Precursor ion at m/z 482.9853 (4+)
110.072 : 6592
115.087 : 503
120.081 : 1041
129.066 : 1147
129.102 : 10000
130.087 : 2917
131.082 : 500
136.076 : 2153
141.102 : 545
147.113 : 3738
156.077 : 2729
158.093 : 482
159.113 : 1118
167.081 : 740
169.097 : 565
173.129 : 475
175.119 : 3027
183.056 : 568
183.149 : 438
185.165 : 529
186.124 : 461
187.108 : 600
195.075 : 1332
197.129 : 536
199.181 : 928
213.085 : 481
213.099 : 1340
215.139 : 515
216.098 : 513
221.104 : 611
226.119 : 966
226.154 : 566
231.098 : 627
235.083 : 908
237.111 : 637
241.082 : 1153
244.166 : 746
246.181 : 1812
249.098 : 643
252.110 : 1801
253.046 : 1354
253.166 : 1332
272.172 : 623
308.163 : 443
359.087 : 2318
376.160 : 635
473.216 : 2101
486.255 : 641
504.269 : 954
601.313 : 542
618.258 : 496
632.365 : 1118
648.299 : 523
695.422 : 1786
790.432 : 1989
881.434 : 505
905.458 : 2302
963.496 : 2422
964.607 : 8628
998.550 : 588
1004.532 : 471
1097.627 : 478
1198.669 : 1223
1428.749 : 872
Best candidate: EEINHNTSVDSAKEEVK, probability 90%
Calculated monoisotopic mass: 1927.9123 Da; Backbone bonds with an ion: 7 of 16; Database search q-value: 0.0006; Precursor neutral mass: 1927.912 Da; Residues the ladder does not order: E1-S8, S11-A12
Fragment ions:
110.072 : 6592 (Imm-H)
115.087 : 503 (none)
120.081 : 1041 (none)
129.066 : 1147 (none)
129.102 : 10000 (y1-H2O)
130.087 : 2917 (y1-NH3)
131.082 : 500 (none)
136.076 : 2153 (none)
141.102 : 545 (none)
147.113 : 3738 (y1)
156.077 : 2729 (none)
158.093 : 482 (none)
159.113 : 1118 (none)
167.081 : 740 (none)
169.097 : 565 (none)
173.129 : 475 (none)
175.119 : 3027 (none)
183.056 : 568 (none)
183.149 : 438 (none)
185.165 : 529 (none)
186.124 : 461 (none)
187.108 : 600 (none)
195.075 : 1332 (none)
197.129 : 536 (none)
199.181 : 928 (none)
213.085 : 481 (none)
213.099 : 1340 (none)
215.139 : 515 (none)
216.098 : 513 (none)
221.104 : 611 (none)
226.119 : 966 (none)
226.154 : 566 (none)
231.098 : 627 (a2)
235.083 : 908 (none)
237.111 : 637 (none)
241.082 : 1153 (b2-H2O)
244.166 : 746 (none)
246.181 : 1812 (y2)
249.098 : 643 (none)
252.110 : 1801 (none)
253.046 : 1354 (none)
253.166 : 1332 (none)
272.172 : 623 (none)
308.163 : 443 (none)
359.087 : 2318 (none)
376.160 : 635 (none)
473.216 : 2101 (none)
486.255 : 641 (y4-H2O)
504.269 : 954 (y4)
601.313 : 542 (none)
618.258 : 496 (none)
632.365 : 1118 (y5)
648.299 : 523 (none)
695.422 : 1786 (none)
790.432 : 1989 (y7)
881.434 : 505 (none)
905.458 : 2302 (y8)
963.496 : 2422 (none)
964.607 : 8628 (none)
998.550 : 588 (none)
1004.532 : 471 (y9)
1097.627 : 478 (none)
1198.669 : 1223 (none)
1428.749 : 872 (none)

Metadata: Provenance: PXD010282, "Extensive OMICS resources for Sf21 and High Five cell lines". The study's record names Spodoptera frugiperda and Trichoplusia ni. Recorded for this sample: strain: Sf21; material: cells; extract: tryptic peptides, high pH reversed-phase prefractionated; method: MaxQuant Andromeda peak list, HCD FTMS. The proteins underwent trypsin digestion. Fragment m/z values are singly charged equivalents where a charge could be assigned, and as recorded otherwise.